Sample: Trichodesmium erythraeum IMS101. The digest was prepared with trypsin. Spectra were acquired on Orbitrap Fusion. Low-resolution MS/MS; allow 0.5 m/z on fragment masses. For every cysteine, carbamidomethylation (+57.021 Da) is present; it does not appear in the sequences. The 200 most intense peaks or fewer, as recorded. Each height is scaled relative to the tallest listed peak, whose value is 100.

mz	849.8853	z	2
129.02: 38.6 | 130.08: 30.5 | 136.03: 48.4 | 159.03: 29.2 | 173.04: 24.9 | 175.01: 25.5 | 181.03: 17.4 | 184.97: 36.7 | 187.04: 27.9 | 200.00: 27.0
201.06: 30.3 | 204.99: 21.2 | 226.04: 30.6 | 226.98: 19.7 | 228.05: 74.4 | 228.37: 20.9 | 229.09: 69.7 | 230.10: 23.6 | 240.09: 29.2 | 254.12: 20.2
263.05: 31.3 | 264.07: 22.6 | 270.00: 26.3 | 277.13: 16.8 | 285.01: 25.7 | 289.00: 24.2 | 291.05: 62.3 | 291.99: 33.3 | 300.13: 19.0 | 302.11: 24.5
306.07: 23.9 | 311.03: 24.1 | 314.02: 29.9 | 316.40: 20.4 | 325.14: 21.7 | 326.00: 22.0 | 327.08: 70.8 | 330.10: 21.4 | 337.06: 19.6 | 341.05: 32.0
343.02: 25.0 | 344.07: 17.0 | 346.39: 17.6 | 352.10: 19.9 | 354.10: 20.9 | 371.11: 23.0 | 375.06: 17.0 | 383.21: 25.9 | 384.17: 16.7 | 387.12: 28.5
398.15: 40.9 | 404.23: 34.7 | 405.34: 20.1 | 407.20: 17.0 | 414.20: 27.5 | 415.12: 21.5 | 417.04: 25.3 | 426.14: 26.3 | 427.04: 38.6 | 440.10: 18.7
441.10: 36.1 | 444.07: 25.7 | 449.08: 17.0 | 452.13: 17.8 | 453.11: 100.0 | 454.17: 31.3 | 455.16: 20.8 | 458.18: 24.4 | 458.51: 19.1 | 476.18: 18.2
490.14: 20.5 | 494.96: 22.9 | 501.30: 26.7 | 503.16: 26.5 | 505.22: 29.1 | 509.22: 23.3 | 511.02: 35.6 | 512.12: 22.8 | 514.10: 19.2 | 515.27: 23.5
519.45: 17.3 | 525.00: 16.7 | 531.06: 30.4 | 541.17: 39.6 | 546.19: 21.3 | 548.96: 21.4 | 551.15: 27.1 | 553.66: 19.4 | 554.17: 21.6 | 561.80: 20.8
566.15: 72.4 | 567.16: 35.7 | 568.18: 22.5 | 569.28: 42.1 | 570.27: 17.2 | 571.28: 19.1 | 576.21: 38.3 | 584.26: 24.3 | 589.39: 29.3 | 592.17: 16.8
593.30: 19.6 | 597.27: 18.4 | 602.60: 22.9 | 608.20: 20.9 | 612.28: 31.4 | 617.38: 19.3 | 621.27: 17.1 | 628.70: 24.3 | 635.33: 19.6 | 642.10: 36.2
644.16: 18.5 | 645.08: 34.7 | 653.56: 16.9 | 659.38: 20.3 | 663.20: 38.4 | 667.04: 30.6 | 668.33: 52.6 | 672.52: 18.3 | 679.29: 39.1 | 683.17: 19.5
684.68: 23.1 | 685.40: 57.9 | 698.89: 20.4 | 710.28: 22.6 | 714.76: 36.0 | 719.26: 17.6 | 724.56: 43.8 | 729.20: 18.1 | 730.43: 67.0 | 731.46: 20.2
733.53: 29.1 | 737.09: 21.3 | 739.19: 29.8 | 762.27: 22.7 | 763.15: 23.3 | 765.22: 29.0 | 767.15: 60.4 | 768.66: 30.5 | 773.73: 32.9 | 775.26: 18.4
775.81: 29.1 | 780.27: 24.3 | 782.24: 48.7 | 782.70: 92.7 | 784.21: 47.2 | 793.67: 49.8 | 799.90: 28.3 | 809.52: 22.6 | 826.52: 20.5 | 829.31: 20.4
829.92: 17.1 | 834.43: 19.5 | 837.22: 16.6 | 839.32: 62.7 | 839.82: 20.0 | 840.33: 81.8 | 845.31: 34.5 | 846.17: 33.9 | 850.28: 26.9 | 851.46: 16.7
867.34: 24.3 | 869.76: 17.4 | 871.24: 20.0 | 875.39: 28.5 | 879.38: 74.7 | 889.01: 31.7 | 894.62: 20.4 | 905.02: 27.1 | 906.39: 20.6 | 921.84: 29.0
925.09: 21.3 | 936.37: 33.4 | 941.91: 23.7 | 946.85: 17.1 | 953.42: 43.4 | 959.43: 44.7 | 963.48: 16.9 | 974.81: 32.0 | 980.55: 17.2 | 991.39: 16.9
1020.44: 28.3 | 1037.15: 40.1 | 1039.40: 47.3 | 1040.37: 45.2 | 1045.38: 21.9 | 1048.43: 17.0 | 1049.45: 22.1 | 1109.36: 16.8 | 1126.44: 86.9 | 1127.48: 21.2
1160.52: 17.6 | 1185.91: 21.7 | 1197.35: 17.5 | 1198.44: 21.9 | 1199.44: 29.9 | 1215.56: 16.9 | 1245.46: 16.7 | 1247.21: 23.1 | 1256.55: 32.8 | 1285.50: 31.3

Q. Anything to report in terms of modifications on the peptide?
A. Nope.

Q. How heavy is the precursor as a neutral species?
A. 1697.756 Da, calculated as (m/z − 1.00728) × 2.

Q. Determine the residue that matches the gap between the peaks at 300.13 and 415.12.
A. Peak-to-peak difference 114.99; matches aspartate (D), residue mass 115.03.

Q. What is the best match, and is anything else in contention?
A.
#1 LDADSASSLGDVDFMR | high, 99%

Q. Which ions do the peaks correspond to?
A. 175.01 is y1; 201.06 is a2; 300.13 is b3; 306.07 is y2; 387.12 is a4; 415.12 is b4; 453.11 is y3; 454.17 is y3 M+1; 551.15 is y4-NH3; 568.18 is y4; 729.20 is b8-H2O; 765.22 is y6-NH3; 782.24 is y6; 839.32 is y7; 1039.40 is y9; 1126.44 is y10; 1127.48 is y10 M+1

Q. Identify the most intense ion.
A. For m/z 453.11, the assignment is y3: the last 3 residues (FMR), charge 1+.

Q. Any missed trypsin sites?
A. No, none.